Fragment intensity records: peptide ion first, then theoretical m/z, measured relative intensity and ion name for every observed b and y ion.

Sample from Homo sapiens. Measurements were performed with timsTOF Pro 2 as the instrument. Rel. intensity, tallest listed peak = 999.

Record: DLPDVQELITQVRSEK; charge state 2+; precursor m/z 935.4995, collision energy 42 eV
1073.6313; I=999 (y9)
746.4155; I=741 (y6)
1330.7325; I=598 (y11)
797.3676; I=584 (b7)
910.4517; I=557 (b8)
960.5472; I=550 (y8)
326.1711; I=537 (b3)
618.3569; I=503 (y5)
847.4632; I=449 (y7)
519.2885; I=428 (y4)
1202.6740; I=224 (y10)
1023.5357; I=211 (b9)

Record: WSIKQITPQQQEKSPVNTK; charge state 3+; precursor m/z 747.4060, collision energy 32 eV
692.3650; I=999 (y12 2+)
902.4942; I=811 (y8)
799.4308; I=606 (y14 2+)
927.5076; I=500 (y16 2+)
857.4880; I=442 (b7)
643.3562; I=377 (b5)
773.4516; I=352 (y7)
756.4403; I=229 (b6)

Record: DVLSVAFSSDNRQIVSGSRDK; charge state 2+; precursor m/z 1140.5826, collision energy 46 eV
649.3264; I=999 (y6)
989.5374; I=608 (y9)
1145.6385; I=581 (y10)
1021.4836; I=445 (b10)
1532.7704; I=281 (b14)

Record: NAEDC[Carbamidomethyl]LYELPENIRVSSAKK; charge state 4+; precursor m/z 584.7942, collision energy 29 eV
614.8541; I=999 (y11 2+)
703.2715; I=267 (b6)
590.1875; I=242 (b5)
315.1299; I=226 (b3)
817.4490; I=215 (y14 2+)
873.9911; I=215 (y15 2+)
671.3961; I=210 (y12 2+)
735.9174; I=183 (y13 2+)
866.3349; I=146 (b7)
775.4785; I=123 (y7)
1341.7849; I=103 (y12)
1002.6055; I=98 (y9)
995.3775; I=96 (b8)
1131.6481; I=80 (y10)
1228.7008; I=50 (y11)
430.1569; I=18 (b4)
566.3276; I=16 (y10 2+)

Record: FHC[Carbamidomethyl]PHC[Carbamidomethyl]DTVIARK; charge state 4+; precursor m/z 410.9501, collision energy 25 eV
487.3351; I=999 (y4)
477.6709; I=391 (b7 2+)
285.1346; I=386 (b2)
679.2769; I=362 (b5)
445.1653; I=338 (b3)
420.1574; I=322 (b6 2+)
528.1948; I=259 (b8 2+)
481.7580; I=251 (y8 2+)
374.2510; I=206 (y3)
586.4035; I=196 (y5)
598.8138; I=172 (y10 2+)
954.3345; I=153 (b7)
1055.3822; I=137 (b8)
747.3586; I=98 (y12 2+)
687.4512; I=82 (y6)

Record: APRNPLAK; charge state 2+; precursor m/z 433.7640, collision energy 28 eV
649.3780; I=999 (b6)
720.4152; I=649 (b7)
439.2412; I=614 (b4)
325.1983; I=588 (b3)
331.2340; I=501 (y3)
428.2867; I=476 (y4)
218.1499; I=420 (y2)
536.2939; I=324 (b5)

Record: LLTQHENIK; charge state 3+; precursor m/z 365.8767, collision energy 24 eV
640.3413; I=999 (y5)
320.6743; I=517 (y5 2+)
491.7694; I=509 (y8 2+)
384.7036; I=486 (y6 2+)
768.3999; I=427 (y6)
260.1969; I=423 (y2)
869.4476; I=403 (y7)
435.2274; I=357 (y7 2+)
722.3832; I=313 (b6)
374.2398; I=302 (y3)
503.2824; I=219 (y4)

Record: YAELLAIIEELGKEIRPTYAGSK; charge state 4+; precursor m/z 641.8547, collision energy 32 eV
895.9860; I=999 (y16 2+)
774.9227; I=947 (y14 2+)
235.1077; I=912 (b2)
1121.5950; I=903 (y10)
952.5280; I=851 (y17 2+)
561.3011; I=712 (y10 2+)
1101.1306; I=712 (y20 2+)
477.2344; I=704 (b4)
839.4440; I=686 (y15 2+)
364.1503; I=625 (b3)
661.3555; I=608 (b6)
992.5524; I=582 (y9)
1044.5886; I=530 (y19 2+)
590.3184; I=495 (b5)
710.4014; I=408 (y13 2+)
1306.7114; I=252 (y12)
988.0466; I=104 (y18 2+)
774.4396; I=87 (b7)

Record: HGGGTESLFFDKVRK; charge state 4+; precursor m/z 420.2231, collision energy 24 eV
396.7400; I=999 (y6 2+)
570.3322; I=695 (y9 2+)
470.2742; I=668 (y7 2+)
626.2529; I=625 (b7)
402.2823; I=518 (y3)
792.4727; I=470 (y6)
539.2208; I=465 (b6)
645.4042; I=449 (y5)
939.5411; I=411 (y7)
530.3773; I=395 (y4)
526.8162; I=267 (y8 2+)

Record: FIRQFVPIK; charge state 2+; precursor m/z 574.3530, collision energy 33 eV
357.2496; I=999 (y3)
791.4563; I=890 (b6)
692.3879; I=627 (b5)
1001.5931; I=562 (b8)
545.3195; I=427 (b4)
456.3181; I=265 (y4)
260.1969; I=241 (y2)
417.2609; I=205 (b3)
603.3865; I=191 (y5)
888.5090; I=147 (b7)
1000.6302; I=147 (y8)
887.5461; I=128 (y7)
731.4451; I=84 (y6)

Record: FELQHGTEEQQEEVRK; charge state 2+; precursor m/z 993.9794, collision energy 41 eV
1045.5272; I=999 (y8)
916.4847; I=558 (y7)
1275.6176; I=524 (y10)
390.2024; I=483 (b3)
1332.6390; I=316 (y11)